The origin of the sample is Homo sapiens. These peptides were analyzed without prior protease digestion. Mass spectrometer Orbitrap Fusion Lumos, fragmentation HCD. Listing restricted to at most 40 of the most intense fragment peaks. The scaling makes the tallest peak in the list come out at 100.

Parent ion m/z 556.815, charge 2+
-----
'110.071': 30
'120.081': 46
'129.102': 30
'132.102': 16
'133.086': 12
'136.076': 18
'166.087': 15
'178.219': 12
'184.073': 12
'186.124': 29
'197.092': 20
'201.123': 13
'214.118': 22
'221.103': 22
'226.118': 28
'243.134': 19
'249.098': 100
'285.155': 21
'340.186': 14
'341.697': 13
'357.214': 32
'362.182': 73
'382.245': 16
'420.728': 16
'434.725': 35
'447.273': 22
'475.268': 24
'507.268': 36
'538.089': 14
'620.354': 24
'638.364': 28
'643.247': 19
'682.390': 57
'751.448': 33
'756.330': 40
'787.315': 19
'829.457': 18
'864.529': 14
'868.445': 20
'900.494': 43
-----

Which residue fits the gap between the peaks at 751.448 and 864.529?
Observed 113.081, residue mass 113.084, matched to leucine or isoleucine (L/I).

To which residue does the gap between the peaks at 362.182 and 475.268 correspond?
That is a gap of 113.086, so it matches leucine or isoleucine (L/I) (residue mass 113.084).

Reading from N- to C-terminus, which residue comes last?
Leucine or isoleucine (L/I)

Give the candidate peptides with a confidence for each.
[Gln->pyro-Glu]-QHIIAGQHIL (0.99)

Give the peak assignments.
  110.071 Imm-H
  132.102 y1
  221.103 a2
  249.098 b2
  362.182 b3
  382.245 y3
  434.725 b8++
  447.273 a4
  475.268 b4
  638.364 y6
  751.448 y7
  864.529 y8
  868.445 b8